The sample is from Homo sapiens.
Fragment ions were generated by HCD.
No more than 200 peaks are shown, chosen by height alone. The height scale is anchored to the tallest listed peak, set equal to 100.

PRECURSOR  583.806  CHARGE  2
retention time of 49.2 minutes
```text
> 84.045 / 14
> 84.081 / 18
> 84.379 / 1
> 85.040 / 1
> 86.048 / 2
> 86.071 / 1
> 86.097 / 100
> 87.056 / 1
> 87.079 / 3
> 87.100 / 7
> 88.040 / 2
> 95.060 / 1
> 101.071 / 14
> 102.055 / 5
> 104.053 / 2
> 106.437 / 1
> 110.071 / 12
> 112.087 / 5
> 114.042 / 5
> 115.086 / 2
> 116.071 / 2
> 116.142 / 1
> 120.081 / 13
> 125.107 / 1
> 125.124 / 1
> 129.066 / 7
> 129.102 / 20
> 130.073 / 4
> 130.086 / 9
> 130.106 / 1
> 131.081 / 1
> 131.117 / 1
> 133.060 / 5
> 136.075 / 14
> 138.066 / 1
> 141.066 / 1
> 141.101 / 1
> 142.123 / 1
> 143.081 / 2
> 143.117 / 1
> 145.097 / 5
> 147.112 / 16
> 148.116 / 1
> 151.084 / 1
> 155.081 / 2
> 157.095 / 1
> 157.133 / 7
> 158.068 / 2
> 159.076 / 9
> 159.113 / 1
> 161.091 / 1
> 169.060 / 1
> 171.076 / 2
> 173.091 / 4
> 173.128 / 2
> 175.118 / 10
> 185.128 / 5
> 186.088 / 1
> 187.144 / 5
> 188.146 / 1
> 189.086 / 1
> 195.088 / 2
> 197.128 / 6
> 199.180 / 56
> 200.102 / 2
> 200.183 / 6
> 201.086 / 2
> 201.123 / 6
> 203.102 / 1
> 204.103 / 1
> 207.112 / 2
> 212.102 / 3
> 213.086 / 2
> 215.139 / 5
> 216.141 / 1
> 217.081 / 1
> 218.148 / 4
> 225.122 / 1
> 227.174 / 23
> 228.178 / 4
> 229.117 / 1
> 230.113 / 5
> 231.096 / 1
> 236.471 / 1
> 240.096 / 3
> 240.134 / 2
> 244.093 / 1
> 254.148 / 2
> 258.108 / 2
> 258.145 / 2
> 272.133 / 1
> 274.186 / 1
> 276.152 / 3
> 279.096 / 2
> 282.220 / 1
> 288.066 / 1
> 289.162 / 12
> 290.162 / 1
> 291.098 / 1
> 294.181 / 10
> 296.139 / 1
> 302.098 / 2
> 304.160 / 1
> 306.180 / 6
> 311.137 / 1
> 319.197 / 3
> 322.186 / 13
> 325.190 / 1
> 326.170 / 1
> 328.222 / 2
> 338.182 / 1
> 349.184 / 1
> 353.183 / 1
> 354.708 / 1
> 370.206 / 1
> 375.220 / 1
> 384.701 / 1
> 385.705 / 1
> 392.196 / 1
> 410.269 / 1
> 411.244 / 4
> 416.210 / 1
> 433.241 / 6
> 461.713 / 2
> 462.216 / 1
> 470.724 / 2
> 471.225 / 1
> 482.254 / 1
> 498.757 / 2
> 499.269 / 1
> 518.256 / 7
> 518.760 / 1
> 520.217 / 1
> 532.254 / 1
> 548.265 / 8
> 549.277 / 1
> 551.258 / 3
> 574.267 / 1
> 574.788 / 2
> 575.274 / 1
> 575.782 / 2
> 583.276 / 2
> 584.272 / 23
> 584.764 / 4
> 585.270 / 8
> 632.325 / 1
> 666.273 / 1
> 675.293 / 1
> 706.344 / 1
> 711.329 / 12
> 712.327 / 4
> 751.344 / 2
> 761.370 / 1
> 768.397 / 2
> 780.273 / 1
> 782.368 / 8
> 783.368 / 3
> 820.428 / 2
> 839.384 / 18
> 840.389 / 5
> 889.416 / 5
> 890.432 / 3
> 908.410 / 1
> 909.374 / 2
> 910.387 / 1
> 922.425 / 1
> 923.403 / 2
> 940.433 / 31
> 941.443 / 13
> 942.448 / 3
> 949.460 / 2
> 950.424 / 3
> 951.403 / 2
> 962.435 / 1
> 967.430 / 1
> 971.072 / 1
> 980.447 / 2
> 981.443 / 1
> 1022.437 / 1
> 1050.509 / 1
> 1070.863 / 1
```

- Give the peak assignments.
  y1 +K 147.112 | y2 +A 218.148 | y3 +T 319.197 | y4 +N 433.241 | y5 +D 548.265 | y6 +Y 711.329 | y7 +A 782.368 | y8 +G 839.384 | y9 +T 940.433 | y9++ 470.724 | b2 +LL 227.174 | b3 +T 328.222 | b9 949.460 | y1-H2O 129.102 | y1-NH3 130.086 | y2-NH3 201.123 | y4-NH3 416.210 | y9-H2O 922.425 | y9-NH3 923.403 | y9-H2O++ 461.713 | y10-H2O++ 518.256 | a2 199.180 | internal GA-CO 101.071 | internal GA 129.066 | internal TG-CO 131.081 | internal TG-H2O 141.066 | internal TA-CO 145.097 | internal TA-H2O 155.081 | internal TG 159.076 | internal TA 173.091 | internal LT-CO 187.144 | internal LT-H2O 197.128 | internal TGA-H2O 212.102 | internal LT 215.139 | internal TGA 230.113 | internal YD 279.096 | imm K-NH3 84.081 | imm L/I 86.097 | imm N 87.056 | imm D 88.040 | imm Y 136.075 | imm L/I iso1 87.100 | y1-H2O iso1 130.106 | y1 iso1 148.116 | internal LT-CO iso1 188.146 | a2 iso1 200.183 | internal LT iso1 216.141 | b2 iso1 228.178 | y9-H2O++ iso1 462.216 | y9++ iso1 471.225 | y10-H2O++ iso1 518.760 | y6 iso1 712.327 | y7 iso1 783.368 | y8 iso1 840.389 | y9 iso1 941.443 | y9 iso2 942.448

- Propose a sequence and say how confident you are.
  LLTGAYDNTAK
Reliability: firm, 99%
Close rivals: none close

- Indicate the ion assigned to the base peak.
  The peak at m/z 86.097 is assigned to imm L/I, which represents the immonium ion of leucine or isoleucine.

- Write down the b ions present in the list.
  b2, b3 and b9.